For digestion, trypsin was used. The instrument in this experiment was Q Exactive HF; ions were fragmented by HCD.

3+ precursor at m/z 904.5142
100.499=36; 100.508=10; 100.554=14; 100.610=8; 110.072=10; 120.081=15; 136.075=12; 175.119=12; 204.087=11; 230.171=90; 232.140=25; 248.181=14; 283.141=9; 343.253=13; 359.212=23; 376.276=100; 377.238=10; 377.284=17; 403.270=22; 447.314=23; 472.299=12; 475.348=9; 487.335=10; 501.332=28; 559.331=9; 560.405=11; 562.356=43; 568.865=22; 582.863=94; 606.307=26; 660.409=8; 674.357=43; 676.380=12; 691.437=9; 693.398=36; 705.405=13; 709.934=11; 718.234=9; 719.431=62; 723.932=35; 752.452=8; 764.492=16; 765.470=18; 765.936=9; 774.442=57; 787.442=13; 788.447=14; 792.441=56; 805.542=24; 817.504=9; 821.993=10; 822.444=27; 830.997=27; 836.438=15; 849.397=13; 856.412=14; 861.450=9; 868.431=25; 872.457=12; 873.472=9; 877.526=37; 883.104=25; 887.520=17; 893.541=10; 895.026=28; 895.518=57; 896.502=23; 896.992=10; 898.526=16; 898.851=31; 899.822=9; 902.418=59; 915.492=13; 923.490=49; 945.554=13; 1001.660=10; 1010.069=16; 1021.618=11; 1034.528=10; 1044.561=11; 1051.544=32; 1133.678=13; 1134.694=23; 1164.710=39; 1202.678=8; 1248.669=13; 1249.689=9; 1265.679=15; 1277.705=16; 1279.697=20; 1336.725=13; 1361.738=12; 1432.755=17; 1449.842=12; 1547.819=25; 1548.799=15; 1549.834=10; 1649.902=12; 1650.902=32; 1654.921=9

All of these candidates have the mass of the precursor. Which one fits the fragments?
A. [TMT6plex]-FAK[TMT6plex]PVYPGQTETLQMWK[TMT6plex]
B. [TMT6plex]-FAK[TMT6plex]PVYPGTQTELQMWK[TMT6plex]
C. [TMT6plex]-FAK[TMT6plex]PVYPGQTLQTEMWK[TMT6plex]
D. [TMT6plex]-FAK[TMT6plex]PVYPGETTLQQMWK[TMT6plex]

Result: C, [TMT6plex]-FAK[TMT6plex]PVYPGQTLQTEMWK[TMT6plex]. Ion matches (b and y): 15 for A, 13 for B, 21 for C and 13 for D.

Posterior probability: 99%
Fragment ions:
imm F	120.081
imm Y	136.075
whole tag	230.171
int(PGQ)	283.141
y1	376.276
b1	377.238
b3++	403.270
b5++	501.332
y2	562.356
b6++	582.863
y3-NH3	676.380
y3	693.398
b9++	723.932
b10-NH3++	765.936
b10++	774.442
b3	805.542
b11-H2O++	821.993
y4	822.444
b11++	830.997
b12++	895.026
p-NH3+++	898.851
y5	923.490
b13++	945.554
b5	1001.660
b14++	1010.069
y6-NH3	1034.528
y6	1051.544
b6	1164.710
y8-NH3	1248.669
y8	1265.679
y10-H2O	1432.755
y11	1547.819